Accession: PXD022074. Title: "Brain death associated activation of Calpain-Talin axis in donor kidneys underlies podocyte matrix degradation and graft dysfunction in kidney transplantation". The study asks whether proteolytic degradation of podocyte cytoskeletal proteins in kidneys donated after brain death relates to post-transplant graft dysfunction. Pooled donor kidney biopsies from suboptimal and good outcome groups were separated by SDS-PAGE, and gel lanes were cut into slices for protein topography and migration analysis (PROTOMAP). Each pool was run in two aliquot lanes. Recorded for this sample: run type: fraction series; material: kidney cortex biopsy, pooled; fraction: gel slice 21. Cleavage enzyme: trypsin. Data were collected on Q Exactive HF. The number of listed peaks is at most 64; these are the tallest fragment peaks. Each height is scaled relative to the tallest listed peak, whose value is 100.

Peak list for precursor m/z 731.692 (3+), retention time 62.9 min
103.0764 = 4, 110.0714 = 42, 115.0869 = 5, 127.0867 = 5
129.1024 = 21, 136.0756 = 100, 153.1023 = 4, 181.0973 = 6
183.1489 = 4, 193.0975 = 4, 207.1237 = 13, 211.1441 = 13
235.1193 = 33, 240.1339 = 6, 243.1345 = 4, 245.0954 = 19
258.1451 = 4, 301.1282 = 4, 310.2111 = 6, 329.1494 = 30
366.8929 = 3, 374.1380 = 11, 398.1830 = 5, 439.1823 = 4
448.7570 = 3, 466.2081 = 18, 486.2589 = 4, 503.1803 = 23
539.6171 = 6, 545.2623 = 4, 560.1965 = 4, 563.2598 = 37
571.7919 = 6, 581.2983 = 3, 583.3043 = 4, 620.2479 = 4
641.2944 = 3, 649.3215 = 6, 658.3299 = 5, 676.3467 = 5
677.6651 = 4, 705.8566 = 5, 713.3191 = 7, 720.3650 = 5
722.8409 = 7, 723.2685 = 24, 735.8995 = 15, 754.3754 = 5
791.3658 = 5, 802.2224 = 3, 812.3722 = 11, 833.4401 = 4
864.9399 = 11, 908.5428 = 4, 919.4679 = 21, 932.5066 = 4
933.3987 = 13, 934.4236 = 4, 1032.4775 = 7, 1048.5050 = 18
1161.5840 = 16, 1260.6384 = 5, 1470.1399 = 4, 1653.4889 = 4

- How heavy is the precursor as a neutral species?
  It comes to 2192.054 Da, via (m/z − 1.00728) × 3.

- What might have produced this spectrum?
  YGPM(+15.99)EEPLVIEKDLPHYF (99%)

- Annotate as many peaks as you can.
  110.0714 (imm. H); 136.0756 (imm. Y); 183.1489 (internal PL-CO); 193.0975 (a2); 207.1237 (internal PH-CO); 211.1441 (internal PL); 235.1193 (internal PH); 240.1339 (internal EK-H2O); 243.1345 (internal IE); 245.0954 (internal PM(+15.99)); 258.1451 (internal EK); 301.1282 (internal HY); 310.2111 (internal PLV); 329.1494 (y2); 374.1380 (internal PM(+15.99)E); 398.1830 (internal PHY); 466.2081 (y3); 503.1803 (internal PM(+15.99)EE); 563.2598 (y4); 581.2983 (y9^2); 658.3299 (y16^3); 676.3467 (y5); 713.3191 (internal PM(+15.99)EEPL); 723.2685 (b6); 735.8995 (y12^2); 791.3658 (y6); 864.9399 (y14^2); 919.4679 (y7); 933.3987 (b8); 1032.4775 (b9); 1048.5050 (y8); 1161.5840 (y9); 1260.6384 (y10)